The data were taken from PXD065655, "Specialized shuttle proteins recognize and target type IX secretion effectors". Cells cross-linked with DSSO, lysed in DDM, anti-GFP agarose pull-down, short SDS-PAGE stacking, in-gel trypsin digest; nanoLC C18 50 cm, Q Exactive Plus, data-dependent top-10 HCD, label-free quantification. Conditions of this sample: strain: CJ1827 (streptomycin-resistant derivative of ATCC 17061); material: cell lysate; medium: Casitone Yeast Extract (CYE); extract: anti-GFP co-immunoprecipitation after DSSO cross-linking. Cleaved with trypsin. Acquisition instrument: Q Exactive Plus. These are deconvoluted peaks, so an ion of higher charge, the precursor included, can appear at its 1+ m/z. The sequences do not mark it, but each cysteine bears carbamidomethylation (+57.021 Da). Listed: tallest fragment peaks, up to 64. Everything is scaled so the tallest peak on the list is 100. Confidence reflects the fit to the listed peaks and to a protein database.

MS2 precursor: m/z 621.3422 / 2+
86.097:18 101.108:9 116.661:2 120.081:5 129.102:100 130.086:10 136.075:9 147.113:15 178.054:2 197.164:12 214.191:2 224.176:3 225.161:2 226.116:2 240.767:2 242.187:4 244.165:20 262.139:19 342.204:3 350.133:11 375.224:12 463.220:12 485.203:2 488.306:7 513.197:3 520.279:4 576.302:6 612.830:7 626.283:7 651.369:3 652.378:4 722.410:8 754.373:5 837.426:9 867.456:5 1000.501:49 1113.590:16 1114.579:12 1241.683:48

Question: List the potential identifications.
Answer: KLYDAYLLDK
How sure: confident, 99%

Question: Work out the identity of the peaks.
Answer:
ion	m/z
y1	147.11
y2	262.14
y3	375.22
y4	488.31
y5	651.37
y6	722.41
y7	837.43
y8	1000.50
y9	1113.59
b2	242.19
b4	520.28
b6	754.37
b7	867.46
y1-H2O	129.10
y1-NH3	130.09
b2-H2O	224.18
b2-NH3	225.16
a1	101.11
a2	214.19
parent-NH3 2+	612.83
parent	1241.68
int. LLD	342.20
int. YDA	350.13
int. LYDA	463.22
int. YDAY	513.20
imm L/I	86.10
imm Y	136.08